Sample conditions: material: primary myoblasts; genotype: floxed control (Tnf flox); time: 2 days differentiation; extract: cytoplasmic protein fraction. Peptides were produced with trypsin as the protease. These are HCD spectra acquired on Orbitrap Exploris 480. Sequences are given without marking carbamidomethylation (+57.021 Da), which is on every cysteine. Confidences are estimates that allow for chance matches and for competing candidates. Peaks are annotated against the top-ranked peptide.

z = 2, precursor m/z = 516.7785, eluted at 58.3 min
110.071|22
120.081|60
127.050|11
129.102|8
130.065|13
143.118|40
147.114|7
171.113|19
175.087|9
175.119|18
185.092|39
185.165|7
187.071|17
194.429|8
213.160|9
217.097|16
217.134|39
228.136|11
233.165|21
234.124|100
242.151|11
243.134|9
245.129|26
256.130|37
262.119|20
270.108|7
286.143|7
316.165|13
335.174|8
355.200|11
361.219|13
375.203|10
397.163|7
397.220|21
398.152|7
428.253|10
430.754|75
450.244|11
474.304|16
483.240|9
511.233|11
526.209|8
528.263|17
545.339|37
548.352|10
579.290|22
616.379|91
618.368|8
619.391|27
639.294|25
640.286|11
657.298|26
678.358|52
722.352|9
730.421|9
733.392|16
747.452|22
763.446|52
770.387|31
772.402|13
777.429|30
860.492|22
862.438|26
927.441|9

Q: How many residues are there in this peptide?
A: 10 residues.

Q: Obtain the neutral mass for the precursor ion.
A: Result 1031.542 Da; calc: (m/z − 1.00728) × 2.

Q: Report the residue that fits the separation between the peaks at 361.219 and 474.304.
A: Peak-to-peak difference 113.085; matches leucine or isoleucine (L/I), residue mass 113.084.

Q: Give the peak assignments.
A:
- imm. F, 120.081
- y1, 175.119
- b3, 270.108
- PFA internal, 316.165
- y3, 361.219
- y8^2, 430.754
- y4, 474.304
- y5, 545.339
- y6, 616.379
- y7, 763.446
- y8, 860.492

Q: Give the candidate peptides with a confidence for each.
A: GDPFAALSVR
Chance of being right: 99%
Competing matches: -

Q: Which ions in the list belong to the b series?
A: b3.